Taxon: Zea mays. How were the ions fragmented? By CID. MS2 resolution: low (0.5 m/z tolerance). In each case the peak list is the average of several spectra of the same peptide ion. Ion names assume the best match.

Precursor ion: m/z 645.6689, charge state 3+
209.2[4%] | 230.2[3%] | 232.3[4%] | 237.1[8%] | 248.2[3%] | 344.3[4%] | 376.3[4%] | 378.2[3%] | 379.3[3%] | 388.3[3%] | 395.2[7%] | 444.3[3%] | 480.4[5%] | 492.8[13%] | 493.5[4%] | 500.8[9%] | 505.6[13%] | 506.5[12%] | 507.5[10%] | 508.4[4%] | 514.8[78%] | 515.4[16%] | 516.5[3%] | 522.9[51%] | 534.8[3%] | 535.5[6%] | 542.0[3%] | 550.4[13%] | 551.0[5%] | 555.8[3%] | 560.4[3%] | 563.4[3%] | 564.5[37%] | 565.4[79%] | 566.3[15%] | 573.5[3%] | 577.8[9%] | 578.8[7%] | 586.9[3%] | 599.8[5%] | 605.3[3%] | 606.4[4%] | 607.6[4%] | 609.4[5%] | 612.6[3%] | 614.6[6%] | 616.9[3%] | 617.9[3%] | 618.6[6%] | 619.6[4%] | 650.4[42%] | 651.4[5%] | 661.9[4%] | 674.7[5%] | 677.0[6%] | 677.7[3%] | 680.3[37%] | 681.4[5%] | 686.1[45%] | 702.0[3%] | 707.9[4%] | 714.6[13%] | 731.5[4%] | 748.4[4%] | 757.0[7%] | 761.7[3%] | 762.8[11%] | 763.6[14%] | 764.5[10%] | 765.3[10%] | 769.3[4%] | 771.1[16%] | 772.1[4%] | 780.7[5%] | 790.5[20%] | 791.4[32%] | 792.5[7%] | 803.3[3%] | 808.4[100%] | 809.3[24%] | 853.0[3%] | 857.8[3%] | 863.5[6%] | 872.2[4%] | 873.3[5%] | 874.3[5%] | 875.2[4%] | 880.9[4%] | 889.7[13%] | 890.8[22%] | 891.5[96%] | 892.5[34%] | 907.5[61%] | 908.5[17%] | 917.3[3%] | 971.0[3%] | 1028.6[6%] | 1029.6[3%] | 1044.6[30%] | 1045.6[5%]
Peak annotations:
y2 +GR	232.3
y3 +Y	395.2
y5 +GL	565.4
y6 +D	680.3
y7 +Q	808.4
y8 +V	907.5
y9 +H	1044.6
y9 2+	522.9
y10 2+ +Q	586.9
b2 +(+229.16)-TG	388.3
b4 +FD	650.4
b5 +L	763.6
b6 +Q	891.5
b7 +H	1028.6
b7 2+	514.8
b8 2+ +V	564.5
b10 2+ +QD	686.1
b11 2+ +G	714.6
b12 2+ +L	771.1
y3-NH3	378.2
y7-H2O	790.5
y10-H2O 2+	577.8
y5 isotope	566.3
b4 isotope	651.4
y6 isotope	681.4
y7 isotope	809.3
b6 isotope	892.5
y8 isotope	908.5
b7 isotope	1029.6
y9 isotope	1045.6
Interpretation: (+229.16)-TGFDLQHVQDGLYGR - 0.99
Modifications: a TMT 6/10/11-plex tag on the N-terminus; Calculated mass: 1933.9849 Da; Matched intensity: 67%; Backbone bonds with an ion: 11 of 14; Residues whose order the peaks leave open: T1-G2, F3-D4, G14-R15